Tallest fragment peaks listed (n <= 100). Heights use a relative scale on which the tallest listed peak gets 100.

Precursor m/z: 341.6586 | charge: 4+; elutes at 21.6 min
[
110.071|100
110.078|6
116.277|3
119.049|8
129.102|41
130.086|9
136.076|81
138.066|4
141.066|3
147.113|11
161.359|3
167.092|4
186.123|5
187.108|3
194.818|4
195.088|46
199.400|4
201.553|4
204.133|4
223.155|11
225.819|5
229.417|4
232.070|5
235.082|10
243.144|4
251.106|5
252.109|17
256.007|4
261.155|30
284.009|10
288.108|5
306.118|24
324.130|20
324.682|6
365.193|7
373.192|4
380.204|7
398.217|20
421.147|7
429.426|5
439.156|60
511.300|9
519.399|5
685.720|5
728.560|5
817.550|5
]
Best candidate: HGEDYNHIHGGK (99%)
Modified residues: none
Calculated mass: 1362.6065 Da
Cleavages seen: 9 of 11
Precursor neutral mass: 1362.605 Da
Residues the ladder does not order: H1-G2, Y5-N6
Ion assignments: imm H (110.07) | imm Y (136.08) | b4 (439.16) | b2 (195.09) | y1-H2O (129.10) | y3 (261.16) | b3-H2O (306.12) | y4 (398.22) | b3 (324.13) | int NH (252.11) | y1 (147.11) | y1-NH3 (130.09) | y5 (511.30) | int NHI (365.19) | b4-H2O (421.15) | y4-H2O (380.20) | y6++ (324.68) | y2-H2O (186.12) | y7-NH3++ (373.19) | y2 (204.13) | a2 (167.09) | y3-H2O (243.14) | y2-NH3 (187.11)

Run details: Sample origin: Homo sapiens. The proteins were cleaved with trypsin. The fragments were produced by HCD.